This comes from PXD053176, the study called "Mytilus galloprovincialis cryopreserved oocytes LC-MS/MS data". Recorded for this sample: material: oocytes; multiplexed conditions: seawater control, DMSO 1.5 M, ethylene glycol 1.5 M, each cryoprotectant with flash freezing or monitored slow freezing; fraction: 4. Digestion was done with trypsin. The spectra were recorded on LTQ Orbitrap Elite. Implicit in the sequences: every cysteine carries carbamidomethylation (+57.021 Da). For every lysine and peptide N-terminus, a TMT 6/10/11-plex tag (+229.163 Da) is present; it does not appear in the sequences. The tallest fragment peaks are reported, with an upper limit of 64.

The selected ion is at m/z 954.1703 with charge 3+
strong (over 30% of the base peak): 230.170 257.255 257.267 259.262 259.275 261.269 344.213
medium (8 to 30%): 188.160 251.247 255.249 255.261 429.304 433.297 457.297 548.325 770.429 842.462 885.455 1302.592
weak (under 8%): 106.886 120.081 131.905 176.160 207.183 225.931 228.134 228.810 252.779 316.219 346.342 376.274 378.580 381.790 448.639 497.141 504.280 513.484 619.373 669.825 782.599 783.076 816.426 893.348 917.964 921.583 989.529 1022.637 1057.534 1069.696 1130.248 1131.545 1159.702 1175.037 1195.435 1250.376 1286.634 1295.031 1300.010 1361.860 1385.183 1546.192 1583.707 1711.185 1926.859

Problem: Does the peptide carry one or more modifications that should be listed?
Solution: No, none.

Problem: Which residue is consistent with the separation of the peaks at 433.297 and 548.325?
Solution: Difference 115.028, in line with aspartate (D) (residue mass 115.027).

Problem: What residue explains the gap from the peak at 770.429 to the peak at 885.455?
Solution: Peak-to-peak difference 115.026; matches aspartate (D), residue mass 115.027.

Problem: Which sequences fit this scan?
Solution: {"NLPTDDGKESDQIFFFDGK": "99%"}

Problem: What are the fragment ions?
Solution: imm(F) 120.081, intact tag 230.170, a1 316.219, b1 344.213, y1 376.274, a2 429.304, y2 433.297, b2 457.297, y3 548.325, b5 770.429, y5 842.462, b6 885.455, y6 989.529

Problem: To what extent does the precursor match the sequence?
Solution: A theoretical m/z of 954.1706 puts the error at -0.3 ppm.

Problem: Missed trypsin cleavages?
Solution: 1 left uncut: after K8.

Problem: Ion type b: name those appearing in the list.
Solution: b1, b2, b5 and b6.

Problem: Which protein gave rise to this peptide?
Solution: Cadherin domain-containing protein (MGAL_10B071364, A0A8B6GGN1), residues 267 to 285.